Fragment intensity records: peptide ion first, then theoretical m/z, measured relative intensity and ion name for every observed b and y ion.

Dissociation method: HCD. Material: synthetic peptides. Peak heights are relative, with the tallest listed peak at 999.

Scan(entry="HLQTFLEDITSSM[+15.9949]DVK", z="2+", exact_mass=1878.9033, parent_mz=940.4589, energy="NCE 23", peaks=[(147.113, 178, "y1"), (246.181, 340, "y2"), (251.150, 999, "b2"), (379.209, 201, "b3"), (480.257, 99, "b4"), (627.325, 248, "b5"), (682.308, 141, "y6"), (740.409, 160, "b6"), (783.355, 199, "y7"), (869.452, 107, "b7"), (896.439, 177, "y8"), (984.479, 142, "b8"), (1011.466, 162, "y9"), (1097.563, 201, "b9"), (1140.509, 261, "y10"), (1198.610, 118, "b10"), (1253.593, 327, "y11"), (1400.661, 168, "y12"), (1501.709, 308, "y13"), (1629.768, 435, "y14"), (1634.737, 124, "b14")])

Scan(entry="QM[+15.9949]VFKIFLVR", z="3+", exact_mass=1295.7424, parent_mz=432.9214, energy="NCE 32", peaks=[(175.119, 396, "y1"), (267.674, 27, "y4++"), (274.187, 195, "y2"), (276.101, 59, "b2"), (375.170, 34, "b3"), (387.271, 460, "y3"), (388.263, 175, "y6++"), (461.797, 61, "y7++"), (534.340, 999, "y4"), (647.424, 424, "y5"), (775.519, 109, "y6"), (922.587, 68, "y7")])

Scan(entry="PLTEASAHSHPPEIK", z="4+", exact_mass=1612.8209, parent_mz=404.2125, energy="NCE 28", peaks=[(147.113, 789, "y1"), (211.144, 343, "b2"), (260.197, 465, "y2"), (292.176, 791, "y5++"), (315.503, 115, "y8+++"), (368.193, 288, "y10+++"), (391.872, 148, "y11+++"), (441.234, 222, "b4"), (452.218, 148, "b13+++"), (468.569, 197, "y13+++"), (472.751, 342, "y8++"), (486.292, 571, "y4"), (508.270, 130, "y9++"), (512.271, 101, "b5"), (516.249, 125, "b10++"), (551.786, 422, "y10++"), (583.345, 703, "y5"), (587.304, 999, "y11++"), (651.826, 486, "y12++"), (702.349, 356, "y13++"), (807.436, 158, "y7")])